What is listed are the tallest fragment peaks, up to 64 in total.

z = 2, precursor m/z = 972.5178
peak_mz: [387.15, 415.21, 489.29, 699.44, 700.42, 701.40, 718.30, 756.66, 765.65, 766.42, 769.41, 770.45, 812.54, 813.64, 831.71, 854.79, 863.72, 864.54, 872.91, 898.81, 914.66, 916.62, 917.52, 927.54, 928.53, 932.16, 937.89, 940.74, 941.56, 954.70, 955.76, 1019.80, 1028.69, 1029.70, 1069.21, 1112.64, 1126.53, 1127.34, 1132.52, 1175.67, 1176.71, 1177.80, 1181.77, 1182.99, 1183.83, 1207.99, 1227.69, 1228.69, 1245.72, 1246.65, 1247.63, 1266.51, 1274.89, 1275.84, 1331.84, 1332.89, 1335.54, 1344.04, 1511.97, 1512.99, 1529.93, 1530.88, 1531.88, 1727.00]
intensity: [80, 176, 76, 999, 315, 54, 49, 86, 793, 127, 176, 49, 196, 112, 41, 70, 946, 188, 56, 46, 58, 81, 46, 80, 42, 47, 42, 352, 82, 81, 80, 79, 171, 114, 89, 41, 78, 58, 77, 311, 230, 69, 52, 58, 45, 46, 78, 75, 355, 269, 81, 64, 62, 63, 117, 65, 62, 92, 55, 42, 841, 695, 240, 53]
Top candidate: M[+15.9949]APVPTGVFTDIPISNIR (prob. 99%)
Formula: C87H142N22O26S | Monoisotopic mass: 1943.0186 Da | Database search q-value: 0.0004 | Taxon: Homo sapiens | Observed mass: 1943.021 Da | Specificity: one end was not made by the enzyme | Residues whose order the peaks leave open: M1-A2, P3-V4, P5-T6, P13-I14, S15-R18
Fragment annotation: a4 = 387.15 | b4 = 415.21 | y4 = 489.29 | y6 = 699.44 | y6 13C = 700.42 | y14-H2O 2+ = 756.66 | y14 2+ = 765.65 | b8 = 769.41 | b8 13C = 770.45 | y7 = 812.54 | y7 13C = 813.64 | y16 2+ = 863.72 | b9 = 916.62 | b9 13C = 917.52 | y8 = 927.54 | y8 13C = 928.53 | y9 = 1028.69 | y9 13C = 1029.70 | b11 = 1132.52 | y10 = 1175.67 | y10 13C = 1176.71 | b12-H2O = 1227.69 | b12-H2O 13C = 1228.69 | b12 = 1245.72 | b12 13C = 1246.65 | y11 = 1274.89 | y12 = 1331.84 | y12 13C = 1332.89 | y14-H2O = 1511.97 | y14-H2O 13C = 1512.99 | y14 = 1529.93 | y14 13C = 1530.88

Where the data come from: Origin (species): Homo sapiens. Sample details: strain: HEK293T; material: cells; treatment: bait: MALAT1-targeting guide RNA; method: CARPID proximity labelling, LC-MS/MS. Digest: trypsin. Low-resolution MS/MS; allow 0.5 m/z on fragment masses.